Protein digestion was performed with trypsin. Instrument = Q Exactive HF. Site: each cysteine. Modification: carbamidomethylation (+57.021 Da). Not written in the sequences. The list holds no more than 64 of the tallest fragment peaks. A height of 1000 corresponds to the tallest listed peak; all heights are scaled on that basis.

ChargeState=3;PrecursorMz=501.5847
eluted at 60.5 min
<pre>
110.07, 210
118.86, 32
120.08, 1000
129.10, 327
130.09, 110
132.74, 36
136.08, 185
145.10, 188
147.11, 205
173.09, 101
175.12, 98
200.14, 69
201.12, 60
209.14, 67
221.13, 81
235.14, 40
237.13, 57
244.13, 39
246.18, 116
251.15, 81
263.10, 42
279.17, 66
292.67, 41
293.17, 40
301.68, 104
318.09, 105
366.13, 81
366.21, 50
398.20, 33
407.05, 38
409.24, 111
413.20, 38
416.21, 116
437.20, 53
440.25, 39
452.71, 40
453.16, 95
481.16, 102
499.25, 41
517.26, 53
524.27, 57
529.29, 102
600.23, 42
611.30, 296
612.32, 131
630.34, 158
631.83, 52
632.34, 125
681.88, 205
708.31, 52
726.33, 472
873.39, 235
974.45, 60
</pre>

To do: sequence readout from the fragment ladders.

With m/z 501.5847 and charge 3+, the precursor has a neutral mass of 1501.732 Da.

Start at 19.018 (water plus a proton) and follow the y series from the C-terminus:
y1 147.11: +128.09 = K
y2 246.18: +99.07 = V
y3 409.24: +163.06 = Y
y4 524.27: +115.03 = D
y5 611.30: +87.03 = S
y6 726.33: +115.03 = D
y7 873.39: +147.06 = F
y8 974.45: +101.06 = T
Subtract the last y ion from the whole peptide (MH+): 528.29 = residues left unassigned

Stepping through the b ions from the N-terminus, beginning from a proton (1.007):
b2 173.09: +172.08 = tentatively A + T, order unknown
b4 416.21: +243.12 = tentatively D + K, or G + W, or R + S, order unknown
b5 529.29: +113.08 = L/I
b6 630.34: +101.05 = T

Result: <172.08><243.12>LTFDSDYVK, incomplete where a mass is shown. L is written for L/I.

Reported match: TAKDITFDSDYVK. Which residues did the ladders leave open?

172.08 Da is TA, whose residues add up to 172.085.
243.12 Da is KD, whose residues add up to 243.122.
Its calculated mass is 1501.730 Da, and the precursor gives 1501.732.

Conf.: 0.99
Fragment assignments: 120.08 Imm-F, 726.33 y6, 129.10 y1-H2O, 611.30 y5, 873.39 y7, 147.11 y1, 145.10 a2, 136.08 Imm-Y, 630.34 b6, 246.18 y2, 416.21 b4, 409.24 y3, 130.09 y1-NH3, 318.09 internal DSD, 481.16 internal DSDY, 529.29 b5, 173.09 b2, 366.13 internal SDY, 200.14 internal AK, 974.45 y8, 524.27 y4, 437.20 y7++, 708.31 y6-H2O, 263.10 internal FD, 244.13 internal KD, 398.20 b4-H2O